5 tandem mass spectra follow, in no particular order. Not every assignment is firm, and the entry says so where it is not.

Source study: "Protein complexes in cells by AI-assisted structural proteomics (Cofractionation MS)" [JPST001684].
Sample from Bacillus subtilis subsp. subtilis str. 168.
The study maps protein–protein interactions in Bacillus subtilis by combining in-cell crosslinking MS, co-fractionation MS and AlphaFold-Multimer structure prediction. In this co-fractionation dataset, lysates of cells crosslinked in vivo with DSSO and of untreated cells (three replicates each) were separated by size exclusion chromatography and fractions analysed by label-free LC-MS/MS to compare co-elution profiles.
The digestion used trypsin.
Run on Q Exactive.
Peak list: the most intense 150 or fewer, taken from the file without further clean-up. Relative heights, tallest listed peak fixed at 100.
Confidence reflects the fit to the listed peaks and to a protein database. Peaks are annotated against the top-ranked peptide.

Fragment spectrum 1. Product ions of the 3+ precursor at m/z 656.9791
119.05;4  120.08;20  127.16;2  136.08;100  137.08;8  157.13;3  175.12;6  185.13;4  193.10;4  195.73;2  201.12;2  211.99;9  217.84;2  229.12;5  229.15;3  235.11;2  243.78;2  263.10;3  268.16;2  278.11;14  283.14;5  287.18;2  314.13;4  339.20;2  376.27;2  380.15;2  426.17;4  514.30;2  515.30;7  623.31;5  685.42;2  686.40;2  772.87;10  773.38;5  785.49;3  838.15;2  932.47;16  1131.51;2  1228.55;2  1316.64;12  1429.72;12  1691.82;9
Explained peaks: 175.12 -> y1 +R | 932.47 -> y7 | 623.31 -> y10++ +PTD | 1316.64 -> y11 +A | 1429.72 -> y12 +L | 772.87 -> y13++ +D | 1691.82 -> y14 +F | 278.11 -> b3 +GGY | 1131.51 -> y9-NH3 | 157.13 -> int(LA-CO) | 185.13 -> int(LA) | 201.12 -> int(DL-CO) | 229.12 -> int(DL) | 235.11 -> int(FD-CO) | 263.10 -> int(FD) | 314.13 -> int(PTD) | 426.17 -> int(YFD) | 120.08 -> imm(F) | 136.08 -> imm(Y) | 137.08 -> imm(Y) M+1 | 773.38 -> y13++ M+1
ID: GGYFDLAPTDLGE[+14.0157]NC[+71.0371]RR, probability 20% / GGYFDLAPTDLGENC[+71.0371]R[+14.0157]R, probability 15% / something unlisted, probability 65%
Measured neutral mass: 1967.915 Da

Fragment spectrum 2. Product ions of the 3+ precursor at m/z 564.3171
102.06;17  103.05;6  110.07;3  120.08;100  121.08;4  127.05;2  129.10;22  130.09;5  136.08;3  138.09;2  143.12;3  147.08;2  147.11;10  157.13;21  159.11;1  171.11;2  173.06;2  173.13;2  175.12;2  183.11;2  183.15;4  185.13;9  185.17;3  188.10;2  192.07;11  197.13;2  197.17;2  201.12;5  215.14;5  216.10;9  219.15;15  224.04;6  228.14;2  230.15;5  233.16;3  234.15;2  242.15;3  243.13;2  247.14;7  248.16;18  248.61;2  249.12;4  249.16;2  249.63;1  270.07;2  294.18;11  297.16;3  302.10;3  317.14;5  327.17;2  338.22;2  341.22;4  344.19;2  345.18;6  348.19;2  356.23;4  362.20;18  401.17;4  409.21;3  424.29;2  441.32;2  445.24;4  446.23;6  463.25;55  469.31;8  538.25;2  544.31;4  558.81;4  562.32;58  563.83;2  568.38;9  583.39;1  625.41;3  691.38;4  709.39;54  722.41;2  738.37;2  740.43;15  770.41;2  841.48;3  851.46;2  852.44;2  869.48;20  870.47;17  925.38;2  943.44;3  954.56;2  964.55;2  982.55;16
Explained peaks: no assignments
ID: unidentified
Measured neutral mass: 1689.929 Da

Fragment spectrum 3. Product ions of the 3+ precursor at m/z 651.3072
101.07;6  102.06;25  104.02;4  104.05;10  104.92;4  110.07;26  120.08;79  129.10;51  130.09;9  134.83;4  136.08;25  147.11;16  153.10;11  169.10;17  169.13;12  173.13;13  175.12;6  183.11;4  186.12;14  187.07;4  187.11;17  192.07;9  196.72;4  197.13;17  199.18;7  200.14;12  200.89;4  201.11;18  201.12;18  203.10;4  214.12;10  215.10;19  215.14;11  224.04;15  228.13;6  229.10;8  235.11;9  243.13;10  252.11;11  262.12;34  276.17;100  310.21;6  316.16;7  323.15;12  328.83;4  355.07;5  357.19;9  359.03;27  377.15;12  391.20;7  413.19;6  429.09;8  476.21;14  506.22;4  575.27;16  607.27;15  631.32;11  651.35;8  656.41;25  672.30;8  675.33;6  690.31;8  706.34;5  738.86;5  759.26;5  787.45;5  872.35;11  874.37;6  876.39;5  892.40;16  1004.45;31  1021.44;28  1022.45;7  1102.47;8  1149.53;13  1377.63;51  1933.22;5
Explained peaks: no assignments
ID: not identified
Measured neutral mass: 1950.900 Da

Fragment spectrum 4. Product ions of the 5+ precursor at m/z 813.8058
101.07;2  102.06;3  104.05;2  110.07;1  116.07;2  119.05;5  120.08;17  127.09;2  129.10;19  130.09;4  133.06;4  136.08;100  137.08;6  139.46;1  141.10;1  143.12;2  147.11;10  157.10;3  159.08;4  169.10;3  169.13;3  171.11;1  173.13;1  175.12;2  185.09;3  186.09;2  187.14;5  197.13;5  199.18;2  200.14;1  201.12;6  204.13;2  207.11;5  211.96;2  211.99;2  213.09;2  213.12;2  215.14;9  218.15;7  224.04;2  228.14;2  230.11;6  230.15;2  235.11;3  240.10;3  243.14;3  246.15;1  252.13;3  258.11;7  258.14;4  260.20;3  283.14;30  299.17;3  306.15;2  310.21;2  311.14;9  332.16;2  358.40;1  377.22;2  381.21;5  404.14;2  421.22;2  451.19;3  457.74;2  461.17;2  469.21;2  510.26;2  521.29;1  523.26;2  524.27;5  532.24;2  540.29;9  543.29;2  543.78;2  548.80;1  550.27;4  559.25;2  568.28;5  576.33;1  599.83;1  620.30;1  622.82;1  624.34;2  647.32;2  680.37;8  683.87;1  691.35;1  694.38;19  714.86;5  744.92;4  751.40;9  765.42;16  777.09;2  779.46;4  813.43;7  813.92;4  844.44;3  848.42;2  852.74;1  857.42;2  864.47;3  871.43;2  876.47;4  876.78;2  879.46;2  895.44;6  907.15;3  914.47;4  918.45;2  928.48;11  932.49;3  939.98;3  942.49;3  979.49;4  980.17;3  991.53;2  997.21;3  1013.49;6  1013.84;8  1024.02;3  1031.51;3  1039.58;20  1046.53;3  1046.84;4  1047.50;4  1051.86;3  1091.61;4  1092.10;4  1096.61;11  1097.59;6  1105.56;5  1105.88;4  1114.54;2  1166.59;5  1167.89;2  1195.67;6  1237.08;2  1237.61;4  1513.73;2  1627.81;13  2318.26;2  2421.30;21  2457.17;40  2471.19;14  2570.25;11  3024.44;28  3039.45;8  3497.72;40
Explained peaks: 147.11 -> y1 +K | 218.15 -> y2 +A | 381.21 -> y3 +Y | 524.27 -> y4 +E[+14.0157] | 694.38 -> y6 +GI | 765.42 -> y7 +A | 928.48 -> y8 +Y | 521.29 -> y9++ +I | 3497.72 -> y30 | 1166.59 -> y30+++ | 311.14 -> b2 +YF | 469.21 -> b4 +TG | 568.28 -> b5 +V | 895.44 -> b16++ | 3024.44 -> b26 | 1046.53 -> b27+++ +I | 129.10 -> y1-H2O | 130.09 -> y1-NH3 | 200.14 -> y2-H2O | 201.12 -> y2-NH3 | 1237.61 -> y21-H2O++ | 451.19 -> b4-H2O | 550.27 -> b5-H2O | 647.32 -> b6-H2O | 283.14 -> a2 | 540.29 -> a5 | 143.12 -> int(GI-CO) | 157.10 -> int(GV) | 159.08 -> int(TG) | 169.13 -> int(VP-CO) | 171.11 -> int(GI) | 185.09 -> int(PS) | 197.13 -> int(VP) | 207.11 -> int(YA-CO) | 235.11 -> int(YA) | 258.14 -> int(TGV) | 102.06 -> imm(E) | 104.05 -> imm(M) | 120.08 -> imm(F) | 136.08 -> imm(Y) | 137.08 -> imm(Y) M+1
ID: YFTGVPSPVKRPEDTDMVIFRENTEDIYAGIE[+14.0157]YAK, probability 40% / something unlisted, probability 60%
Measured neutral mass: 4063.993 Da

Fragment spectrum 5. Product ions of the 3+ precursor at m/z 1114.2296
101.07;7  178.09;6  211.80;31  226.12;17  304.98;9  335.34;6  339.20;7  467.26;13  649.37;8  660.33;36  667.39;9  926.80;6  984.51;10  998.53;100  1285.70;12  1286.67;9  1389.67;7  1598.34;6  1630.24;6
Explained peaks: no assignments
ID: not identified
Measured neutral mass: 3339.667 Da